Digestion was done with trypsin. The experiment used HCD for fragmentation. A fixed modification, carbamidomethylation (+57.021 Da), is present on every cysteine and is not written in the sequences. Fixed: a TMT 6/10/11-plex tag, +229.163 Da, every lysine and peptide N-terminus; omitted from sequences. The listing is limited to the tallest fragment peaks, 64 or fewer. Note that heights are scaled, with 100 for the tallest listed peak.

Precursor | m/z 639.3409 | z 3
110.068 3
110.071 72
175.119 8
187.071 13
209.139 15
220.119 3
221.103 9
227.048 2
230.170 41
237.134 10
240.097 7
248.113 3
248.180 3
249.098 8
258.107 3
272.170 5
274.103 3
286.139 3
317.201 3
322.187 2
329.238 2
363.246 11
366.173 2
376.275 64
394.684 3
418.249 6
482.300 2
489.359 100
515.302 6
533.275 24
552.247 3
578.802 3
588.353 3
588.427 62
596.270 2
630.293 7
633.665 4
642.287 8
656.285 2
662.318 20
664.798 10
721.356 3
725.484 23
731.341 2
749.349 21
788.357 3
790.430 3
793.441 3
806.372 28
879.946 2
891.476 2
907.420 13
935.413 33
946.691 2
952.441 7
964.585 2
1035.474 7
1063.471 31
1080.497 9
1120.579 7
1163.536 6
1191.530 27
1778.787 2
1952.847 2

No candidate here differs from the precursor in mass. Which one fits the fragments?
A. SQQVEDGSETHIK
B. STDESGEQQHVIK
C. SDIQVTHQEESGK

Option B: STDESGEQQHVIK. Matched b and y ions: 3 for A, 15 for B and 2 for C.

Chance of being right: 0.99
Fragment assignments: 110.071: imm(H) | 187.071: internal-GE | 209.139: internal-HV-CO | 230.170: tag ion | 237.134: internal-HV | 240.097: internal-EQ-H2O | 258.107: internal-EQ | 274.103: internal-ESG | 317.201: b(1) | 363.246: y(4)^2 | 376.275: y(1) | 418.249: b(2) | 489.359: y(2) | 533.275: b(3) | 588.427: y(3) | 633.665: prec-NH3^3 | 656.285: b(10)-NH3^2 | 662.318: b(4) | 664.798: b(10)^2 | 721.356: a(5) | 725.484: y(4) | 731.341: b(5)-H2O | 749.349: b(5) | 788.357: b(6)-H2O | 806.372: b(6) | 907.420: a(7) | 935.413: b(7) | 1035.474: a(8) | 1063.471: b(8) | 1163.536: a(9) | 1191.530: b(9)